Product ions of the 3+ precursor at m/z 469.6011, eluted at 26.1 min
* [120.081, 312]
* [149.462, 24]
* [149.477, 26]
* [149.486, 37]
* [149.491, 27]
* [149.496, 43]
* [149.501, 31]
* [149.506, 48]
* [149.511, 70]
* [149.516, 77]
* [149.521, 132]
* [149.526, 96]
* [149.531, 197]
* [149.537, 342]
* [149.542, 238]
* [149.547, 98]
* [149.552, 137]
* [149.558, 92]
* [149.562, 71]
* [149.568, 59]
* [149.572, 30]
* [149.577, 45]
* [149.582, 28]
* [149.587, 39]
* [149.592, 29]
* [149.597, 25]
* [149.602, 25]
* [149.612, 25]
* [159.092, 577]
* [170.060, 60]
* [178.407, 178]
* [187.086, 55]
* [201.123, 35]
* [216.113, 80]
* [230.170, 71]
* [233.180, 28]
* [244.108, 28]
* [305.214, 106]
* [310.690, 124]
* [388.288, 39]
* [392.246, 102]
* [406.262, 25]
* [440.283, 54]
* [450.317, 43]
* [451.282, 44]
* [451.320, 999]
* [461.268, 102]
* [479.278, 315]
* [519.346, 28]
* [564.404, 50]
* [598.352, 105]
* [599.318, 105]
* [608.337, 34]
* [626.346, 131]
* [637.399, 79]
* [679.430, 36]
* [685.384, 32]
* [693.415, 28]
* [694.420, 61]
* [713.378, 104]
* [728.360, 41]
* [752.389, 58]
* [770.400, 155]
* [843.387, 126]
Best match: [TMTpro]-SSFSGWK[TMTpro] (almost certain, 98%)
Modifications: a TMTpro tag on the N-terminus and a TMTpro tag on K7
Calculated mass: 1405.7851 Da
Precursor error: -2.6 ppm
Explained intensity: 53%
Species: Homo sapiens
Residues whose order the peaks leave open: none
Peak assignments:
y1+	451.320
y2+	637.399
y3+	694.420
b1+	392.246
b2+	479.278
b3+	626.346
b4+	713.378
b5+	770.400
y2-NH3++	310.690
b2-H2O+	461.268
b3-H2O+	608.337
b5-H2O+	752.389
a2+	451.282
a3+	598.352
a4+	685.384
int(GW-CO)	216.113
int(GW)	244.108
imm. F	120.081
imm. W	159.092
tag ion	305.214

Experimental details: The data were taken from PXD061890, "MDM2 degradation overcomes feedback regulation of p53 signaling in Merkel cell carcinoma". This sample is of Homo sapiens origin. The protein sample was treated with trypsin for digestion. Spectra were recorded on Orbitrap Fusion Lumos using HCD fragmentation.